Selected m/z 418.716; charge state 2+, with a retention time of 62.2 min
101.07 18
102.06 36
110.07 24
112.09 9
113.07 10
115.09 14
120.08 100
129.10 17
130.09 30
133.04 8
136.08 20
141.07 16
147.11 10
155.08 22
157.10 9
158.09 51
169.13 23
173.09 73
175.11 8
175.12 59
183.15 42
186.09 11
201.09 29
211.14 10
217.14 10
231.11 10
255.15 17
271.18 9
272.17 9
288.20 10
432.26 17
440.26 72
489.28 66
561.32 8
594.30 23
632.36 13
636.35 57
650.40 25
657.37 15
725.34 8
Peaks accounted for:
175.12 y1+
288.20 y2+
432.26 y4+
489.28 y5+
636.35 y6+
201.09 b2+
158.09 y1-NH3+
271.18 y2-NH3+
173.09 a2+
102.06 Imm-E
112.09 Imm-R-NH3
120.08 Imm-F
Candidate: AEFGGSIR [high]
Modified residues: none
Theoretical neutral mass: 835.4188 Da
Bond coverage: 5 of 7
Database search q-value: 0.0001
Protein: Outer membrane autotransporter barrel domain protein (L490_2086, A0ABR4R9F5)
Location: 171-178
Species: Bordetella bronchiseptica

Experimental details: The biological material was derived from Bordetella bronchiseptica. The sample: material: cells; medium: Stainer-Scholte medium. The proteins had been digested by trypsin. The instrument used was Q Exactive.